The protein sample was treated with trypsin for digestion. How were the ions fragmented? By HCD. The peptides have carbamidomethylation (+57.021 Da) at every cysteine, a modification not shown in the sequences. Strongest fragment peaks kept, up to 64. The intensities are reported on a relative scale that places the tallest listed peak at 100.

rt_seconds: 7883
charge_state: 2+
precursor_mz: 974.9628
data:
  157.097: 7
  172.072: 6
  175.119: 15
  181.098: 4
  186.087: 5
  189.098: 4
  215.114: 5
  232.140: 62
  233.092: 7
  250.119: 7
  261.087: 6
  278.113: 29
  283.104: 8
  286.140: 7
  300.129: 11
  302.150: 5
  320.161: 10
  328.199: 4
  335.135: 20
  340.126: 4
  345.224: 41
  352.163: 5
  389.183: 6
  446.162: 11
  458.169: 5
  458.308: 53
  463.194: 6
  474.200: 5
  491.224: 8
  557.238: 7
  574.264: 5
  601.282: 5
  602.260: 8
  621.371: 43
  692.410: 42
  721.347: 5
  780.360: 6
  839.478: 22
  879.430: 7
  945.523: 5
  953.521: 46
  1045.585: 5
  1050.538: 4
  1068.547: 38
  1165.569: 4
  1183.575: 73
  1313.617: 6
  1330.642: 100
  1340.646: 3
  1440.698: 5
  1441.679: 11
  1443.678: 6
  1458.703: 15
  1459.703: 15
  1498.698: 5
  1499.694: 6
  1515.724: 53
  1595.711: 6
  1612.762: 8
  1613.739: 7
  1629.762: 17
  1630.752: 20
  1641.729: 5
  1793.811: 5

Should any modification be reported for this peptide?
Modifications to report: none.

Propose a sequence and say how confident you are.
1) GVYNGQFDDNFAYLLGR	99%

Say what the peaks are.
157.10,b2
172.07,int NG
175.12,y1
186.09,int GQ
215.11,y2-NH3
232.14,y2
250.12,int YN-CO
278.11,int YN
300.13,int NGQ
302.15,b3-H2O
320.16,b3
328.20,y3-NH3
335.14,int YNG
345.22,y3
458.31,y4
463.19,int YNGQ
474.20,b5-NH3
491.22,b5
602.26,b6-NH3
621.37,y5
692.41,y6
721.35,y12-NH3(2+)
839.48,y7
953.52,y8
1050.54,y9-H2O
1068.55,y9
1165.57,y10-H2O
1183.58,y10
1313.62,y11-NH3
1330.64,y11
1440.70,y12-H2O
1441.68,y12-NH3
1458.70,y12
1459.70,y12 M+1
1498.70,y13-NH3
1499.69,y13-NH3 M+1
1515.72,y13
1629.76,y14
1630.75,y14 M+1

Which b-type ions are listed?
b2, b3 and b5.

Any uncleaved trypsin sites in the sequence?
The peptide contains none.

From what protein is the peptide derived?
Phosphomannomutase (AZI85_02820, A0A150WWU3, Bdellovibrio bacteriovorus), residues 14 to 30 (other genes whose proteins hold it: 2).